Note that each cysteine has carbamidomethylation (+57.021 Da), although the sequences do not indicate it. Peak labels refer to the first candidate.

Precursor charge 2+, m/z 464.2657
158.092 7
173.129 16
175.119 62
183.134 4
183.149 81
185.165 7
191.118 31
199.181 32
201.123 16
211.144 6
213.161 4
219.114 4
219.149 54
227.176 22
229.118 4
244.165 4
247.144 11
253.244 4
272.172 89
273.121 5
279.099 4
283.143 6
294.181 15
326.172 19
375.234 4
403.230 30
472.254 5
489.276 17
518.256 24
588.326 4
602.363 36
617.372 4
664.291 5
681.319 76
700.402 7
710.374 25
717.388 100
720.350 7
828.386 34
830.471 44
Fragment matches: y1 +R at 175.119, y3 +SL at 375.234, y4 +N at 489.276, y5 +I at 602.363, y6 +D at 717.388, y7 +I at 830.471, b2 +PI at 211.144, b3 +D at 326.172, y1-NH3 at 158.092, y4-NH3 at 472.254, a2 at 183.149, int(SL-CO) at 173.129, int(SL) at 201.123, int(ID) at 229.118
Peptide call: PIDINSLR
Confidence: 99%
Formula: C40H70N12O13 | Mass error: -1.8 ppm | Intensity explained: 45% | Order taken from the database: S6-L7

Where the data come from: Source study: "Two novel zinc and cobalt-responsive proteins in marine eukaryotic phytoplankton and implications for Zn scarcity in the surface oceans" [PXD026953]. Experimental condition: organism: Thalassiosira pseudonana; strain: CCMP1335; material: whole cells; treatment: cobalt added (no zinc); time: log phase; medium: EDTA-buffered trace metal seawater medium. Proteolysis: trypsin. Data were collected on Q Exactive.